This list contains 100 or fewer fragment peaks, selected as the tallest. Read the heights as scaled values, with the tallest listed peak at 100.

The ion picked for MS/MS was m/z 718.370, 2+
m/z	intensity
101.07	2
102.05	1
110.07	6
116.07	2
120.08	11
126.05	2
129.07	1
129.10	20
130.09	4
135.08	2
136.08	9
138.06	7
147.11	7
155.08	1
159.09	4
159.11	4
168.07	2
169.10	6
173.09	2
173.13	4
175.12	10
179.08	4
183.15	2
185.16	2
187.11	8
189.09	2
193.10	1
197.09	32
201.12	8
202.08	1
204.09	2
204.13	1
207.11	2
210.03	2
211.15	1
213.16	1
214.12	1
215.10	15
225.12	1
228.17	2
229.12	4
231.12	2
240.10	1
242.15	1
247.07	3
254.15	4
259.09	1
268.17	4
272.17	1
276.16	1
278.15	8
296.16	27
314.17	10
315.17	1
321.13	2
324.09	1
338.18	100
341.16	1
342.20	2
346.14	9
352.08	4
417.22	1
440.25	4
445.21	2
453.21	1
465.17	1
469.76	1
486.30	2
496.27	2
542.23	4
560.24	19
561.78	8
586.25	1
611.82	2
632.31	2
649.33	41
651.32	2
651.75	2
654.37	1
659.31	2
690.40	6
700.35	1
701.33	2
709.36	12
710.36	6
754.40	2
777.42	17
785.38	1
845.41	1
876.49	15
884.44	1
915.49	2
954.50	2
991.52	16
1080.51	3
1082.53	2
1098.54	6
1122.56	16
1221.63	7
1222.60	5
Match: [Acetyl]-ATVMDVKPVDYR (99%)
Molecular formula: C63H102N16O20S; Calculated monoisotopic mass: 1434.7177 Da; Cleavages seen: 9 of 11; Source protein: Replication protein A 70 kDa DNA-binding subunit (RPA1, P27694); Residues: 589-600
Ion assignments: 175.12: y1, 338.18: y2, 453.21: y3, 649.33: y5, 777.42: y6, 876.49: y7, 991.52: y8, 496.27: y8(2+), 1122.56: y9, 561.78: y9(2+), 1221.63: y10, 215.10: b2, 314.17: b3, 445.21: b4, 560.24: b5, 659.31: b6, 1098.54: b10, 197.09: b2-H2O, 296.16: b3-H2O, 542.23: b5-H2O, 187.11: a2, 417.22: a4, 709.36: precursor-H2O(2+), 173.13: int TV-CO, 201.12: int TV, 228.17: int VK, 231.12: int VM, 247.07: int MD, 346.14: int VMD, 440.25: int DVKP, 136.08: imm(Y)

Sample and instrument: Source organism: Homo sapiens. Conditions of this sample: tag: FLAG. The peptides result from digestion with trypsin. Method used for fragmentation: HCD.